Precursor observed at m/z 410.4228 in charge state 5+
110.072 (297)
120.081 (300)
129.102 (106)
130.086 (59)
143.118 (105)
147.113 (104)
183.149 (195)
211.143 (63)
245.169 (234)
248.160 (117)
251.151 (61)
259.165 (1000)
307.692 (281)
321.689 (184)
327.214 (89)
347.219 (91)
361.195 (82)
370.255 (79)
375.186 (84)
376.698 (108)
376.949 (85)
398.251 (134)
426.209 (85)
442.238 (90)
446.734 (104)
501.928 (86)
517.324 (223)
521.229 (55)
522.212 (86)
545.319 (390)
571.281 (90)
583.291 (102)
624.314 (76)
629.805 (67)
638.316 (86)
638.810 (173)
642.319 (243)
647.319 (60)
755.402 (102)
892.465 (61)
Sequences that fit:
* GIRAFPLQC[Carbamidomethyl]IHIAEGHTK (very high)
Modifications: carbamidomethylation on C9
Molecular formula: C91H146N28O24S
Theoretical neutral mass: 2047.0785 Da
Intensity explained: 63%
Cleavages seen: 13 of 17
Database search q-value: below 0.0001
Source protein: Kinesin-like protein KIF21A (KIF21A, Q7Z4S6)
Position in protein: 1331-1348
Precursor neutral mass: 2047.078 Da
Residues the ladder does not order: G1-R3, C9-I10, G15-H16
Fragment ions: 110.072 (imm H); 120.081 (imm F); 129.102 (y1-H2O); 130.086 (y1-NH3); 143.118 (a2); 147.113 (y1); 183.149 (PL-CO internal); 211.143 (PL internal); 248.160 (y2); 251.151 (IH internal); 321.689 (b6++); 327.214 (b3); 370.255 (a4); 398.251 (b4); 442.238 (y4); 446.734 (y8++); 501.928 (y13+++); 517.324 (a5); 545.319 (b5); 571.281 (y5); 583.291 (y10++); 624.314 (y6-H2O); 638.316 (y11-H2O++); 638.810 (y11-NH3++); 642.319 (y6); 647.319 (y11++); 755.402 (y7); 892.465 (y8)

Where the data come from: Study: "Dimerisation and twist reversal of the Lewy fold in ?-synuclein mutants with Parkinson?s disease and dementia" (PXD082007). Organism of origin: Homo sapiens. Experimental condition: material: brain; extract: sarkosyl-insoluble fraction; clinical group: Parkinson's disease; method: label-free LC-MS/MS, Q Exactive Plus. Proteolytic enzyme: trypsin. Peptides were fragmented with HCD.